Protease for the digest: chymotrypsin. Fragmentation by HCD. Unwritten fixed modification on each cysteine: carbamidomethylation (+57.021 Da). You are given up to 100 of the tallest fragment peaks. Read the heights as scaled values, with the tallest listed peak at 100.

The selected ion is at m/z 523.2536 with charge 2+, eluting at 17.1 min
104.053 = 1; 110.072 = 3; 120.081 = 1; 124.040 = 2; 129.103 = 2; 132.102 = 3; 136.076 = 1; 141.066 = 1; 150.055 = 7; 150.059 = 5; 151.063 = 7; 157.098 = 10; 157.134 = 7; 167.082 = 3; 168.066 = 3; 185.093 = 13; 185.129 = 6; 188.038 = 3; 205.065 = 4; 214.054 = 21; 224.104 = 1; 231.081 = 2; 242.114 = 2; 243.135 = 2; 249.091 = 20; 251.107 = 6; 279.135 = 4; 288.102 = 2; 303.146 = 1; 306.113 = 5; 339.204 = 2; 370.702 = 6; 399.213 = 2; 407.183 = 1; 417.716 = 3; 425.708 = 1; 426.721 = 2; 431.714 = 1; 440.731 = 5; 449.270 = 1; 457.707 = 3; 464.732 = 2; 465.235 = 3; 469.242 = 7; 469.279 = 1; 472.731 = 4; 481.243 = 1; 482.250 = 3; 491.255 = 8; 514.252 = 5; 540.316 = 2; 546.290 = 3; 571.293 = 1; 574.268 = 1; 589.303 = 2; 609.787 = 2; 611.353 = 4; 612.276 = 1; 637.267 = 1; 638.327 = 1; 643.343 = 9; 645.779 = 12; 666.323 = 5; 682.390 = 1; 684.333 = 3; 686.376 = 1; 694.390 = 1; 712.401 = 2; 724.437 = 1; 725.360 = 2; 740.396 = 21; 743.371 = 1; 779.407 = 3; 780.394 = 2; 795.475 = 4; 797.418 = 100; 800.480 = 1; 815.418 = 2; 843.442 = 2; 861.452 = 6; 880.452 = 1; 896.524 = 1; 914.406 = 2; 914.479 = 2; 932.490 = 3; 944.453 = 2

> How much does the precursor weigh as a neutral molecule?
Multiplying (m/z − 1.00728) by 2 gives a neutral mass of 1044.493 Da.

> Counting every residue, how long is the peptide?
A total of 9 residues.

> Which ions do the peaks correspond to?
132.102 y1 +L
546.290 y4 +REE
643.343 y5 +P
740.396 y6 +P
370.702 y6^2
797.418 y7 +G
399.213 y7^2
944.453 y8 +M(+15.99)
472.731 y8^2
249.091 b2 +TM(+15.99)
306.113 b3 +G
914.406 b8
457.707 b8^2
243.135 y2-H2O
779.407 y7-H2O
780.394 y7-NH3
880.452 y8-CH4SO
440.731 y8-CH4SO^2
185.093 b2-CH4SO
231.081 b2-H2O
242.114 b3-CH4SO
288.102 b3-H2O
491.255 p-CH4SO^2
514.252 p-H2O^2
205.065 internal-M(+15.99)G
104.053 immonium M

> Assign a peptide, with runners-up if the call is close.
1) TM(+15.99)GPPREEL (prob. 99%)